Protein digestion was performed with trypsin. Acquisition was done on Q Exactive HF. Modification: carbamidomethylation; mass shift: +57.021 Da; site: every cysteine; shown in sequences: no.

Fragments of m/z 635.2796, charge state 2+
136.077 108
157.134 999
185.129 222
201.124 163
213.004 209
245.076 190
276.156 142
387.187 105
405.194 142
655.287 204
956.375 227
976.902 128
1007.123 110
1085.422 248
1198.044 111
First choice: ALEGDESYEEK
Assignment confidence: 0.99
Chemical formula: C53H80N12O24
Precursor mass error: +3.0 ppm
Share of listed intensity explained: 78%
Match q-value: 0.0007
Protein match: Elongation factor Tu (tuf, Q839G8)
Residues whose order the peaks leave open: A1-L2, G4-E6, S7-Y8, E10-K11
Fragment assignments: y2 at 276.156, y3 at 405.194, y5 at 655.287, y8 at 956.375, y9 at 1085.422, b2 at 185.129, y3-18 at 387.187, a2 at 157.134, DE internal at 245.076, Imm-Y at 136.077